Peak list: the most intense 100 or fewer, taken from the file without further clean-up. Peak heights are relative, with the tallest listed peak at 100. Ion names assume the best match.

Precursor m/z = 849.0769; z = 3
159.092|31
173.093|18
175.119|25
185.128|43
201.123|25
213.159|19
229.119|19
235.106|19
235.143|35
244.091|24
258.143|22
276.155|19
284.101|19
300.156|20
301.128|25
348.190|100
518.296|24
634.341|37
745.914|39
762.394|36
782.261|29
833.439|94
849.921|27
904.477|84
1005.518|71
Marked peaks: 173.09 = int(TA), 185.13 = b2, 201.12 = int(LD-CO), 229.12 = int(LD), 235.11 = int(AY), 244.09 = int(DQ), 258.14 = y2-H2O, 276.16 = y2, 300.16 = int(ALD), 348.19 = b3, 518.30 = b5, 634.34 = y6, 762.39 = y7, 833.44 = y8, 904.48 = y9, 1005.52 = y10
Candidate: LAYVALDFDQEM(+15.99)QTAAQSSALEK
Probability: 0.90
Elemental formula: C110H173N27O40S | Calculated monoisotopic mass: 2544.2054 Da | Explained intensity: 72% | Bond coverage: 9 of 22 | Precursor neutral mass: 2544.209 Da | Order not fixed by the main ion series: L1-A2, V4-A5, L6-Q13, S18-L21, E22-K23

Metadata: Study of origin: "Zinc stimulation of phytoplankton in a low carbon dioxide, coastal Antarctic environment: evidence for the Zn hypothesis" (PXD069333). Proteolysis was carried out with trypsin. Instrument for these spectra: Orbitrap Fusion.